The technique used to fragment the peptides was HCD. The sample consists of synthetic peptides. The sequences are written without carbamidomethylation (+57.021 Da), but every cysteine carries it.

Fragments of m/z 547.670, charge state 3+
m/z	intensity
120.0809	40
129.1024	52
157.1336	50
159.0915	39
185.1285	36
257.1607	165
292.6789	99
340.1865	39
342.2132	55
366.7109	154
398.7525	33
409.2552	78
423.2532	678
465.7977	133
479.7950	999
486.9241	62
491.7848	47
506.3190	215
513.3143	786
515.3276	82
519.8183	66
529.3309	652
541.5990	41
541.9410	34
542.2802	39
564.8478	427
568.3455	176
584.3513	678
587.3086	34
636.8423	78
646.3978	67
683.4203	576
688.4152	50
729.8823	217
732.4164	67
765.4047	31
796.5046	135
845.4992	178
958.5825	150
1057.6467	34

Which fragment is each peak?
| m/z | ion |
|---|---|
| 257.1607 | y4++ |
| 292.6789 | y5++ |
| 340.1865 | internal-PEL |
| 342.2132 | y6++ |
| 366.7109 | b6++ |
| 398.7525 | y7++ |
| 423.2532 | b7++ |
| 479.7950 | b8++ |
| 506.3190 | b4 |
| 513.3143 | y4 |
| 519.8183 | y9++ |
| 529.3309 | b9++ |
| 564.8478 | b10++ |
| 568.3455 | y10++ |
| 584.3513 | y5 |
| 683.4203 | y6 |
| 732.4164 | b6 |
| 796.5046 | y7 |
| 845.4992 | b7 |
| 958.5825 | b8 |
| 1057.6467 | b9 |

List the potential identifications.
RLHVPELLVAPLQR, 99%

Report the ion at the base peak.
m/z: 479.7950 | Ion: b8++ | Description: the first 8 residues (RLHVPELL), charge 2+

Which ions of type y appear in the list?
y4, y5, y6, y7, y9 and y10.